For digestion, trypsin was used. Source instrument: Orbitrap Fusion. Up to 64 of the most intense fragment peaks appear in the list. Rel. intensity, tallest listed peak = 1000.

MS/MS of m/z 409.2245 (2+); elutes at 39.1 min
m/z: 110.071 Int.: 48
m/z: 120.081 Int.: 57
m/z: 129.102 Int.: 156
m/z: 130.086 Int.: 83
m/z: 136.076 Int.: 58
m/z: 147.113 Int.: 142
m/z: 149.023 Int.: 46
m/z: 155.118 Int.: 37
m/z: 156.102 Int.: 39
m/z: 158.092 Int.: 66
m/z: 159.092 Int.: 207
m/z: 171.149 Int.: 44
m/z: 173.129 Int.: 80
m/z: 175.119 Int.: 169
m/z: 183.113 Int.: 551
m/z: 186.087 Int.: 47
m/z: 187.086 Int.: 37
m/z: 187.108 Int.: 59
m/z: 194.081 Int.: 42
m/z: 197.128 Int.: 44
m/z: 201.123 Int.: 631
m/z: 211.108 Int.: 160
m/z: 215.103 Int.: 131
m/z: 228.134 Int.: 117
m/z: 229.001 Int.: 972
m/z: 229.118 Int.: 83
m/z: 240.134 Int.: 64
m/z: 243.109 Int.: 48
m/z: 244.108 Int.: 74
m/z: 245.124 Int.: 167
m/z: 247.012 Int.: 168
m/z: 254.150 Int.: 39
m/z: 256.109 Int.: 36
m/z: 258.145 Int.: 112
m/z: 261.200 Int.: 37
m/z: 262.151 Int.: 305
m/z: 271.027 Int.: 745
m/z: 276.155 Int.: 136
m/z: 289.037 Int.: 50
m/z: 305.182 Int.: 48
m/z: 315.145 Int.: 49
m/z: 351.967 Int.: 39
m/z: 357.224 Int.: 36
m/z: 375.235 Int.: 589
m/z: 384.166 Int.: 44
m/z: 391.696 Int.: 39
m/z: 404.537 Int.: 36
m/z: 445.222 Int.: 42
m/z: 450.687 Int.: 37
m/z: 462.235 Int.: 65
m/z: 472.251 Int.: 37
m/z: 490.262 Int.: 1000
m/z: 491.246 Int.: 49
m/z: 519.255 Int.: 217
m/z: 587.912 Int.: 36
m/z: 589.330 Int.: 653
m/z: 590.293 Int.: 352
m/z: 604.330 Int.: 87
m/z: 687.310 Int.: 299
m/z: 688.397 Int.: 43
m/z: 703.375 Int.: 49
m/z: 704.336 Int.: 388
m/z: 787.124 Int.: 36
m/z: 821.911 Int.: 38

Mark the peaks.
490.262 = y4 | 589.330 = y5 | 201.123 = a2 | 375.235 = y3 | 262.151 = y2 | 175.119 = y1 | 245.124 = y2-NH3 | 211.108 = b2-H2O | 229.118 = b2 | 158.092 = y1-NH3 | 688.397 = y6 | 472.251 = y4-H2O | 357.224 = y3-H2O

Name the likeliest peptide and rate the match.
EVVDISR
Confidence: almost certain
Apparently also in the isolation window: LNAGWEK (2+), giving 147.113 = y1 | 228.134 = b2 | 276.155 = y2 | 462.235 = y3 | 519.255 = y4 | 590.293 = y5 | 704.336 = y6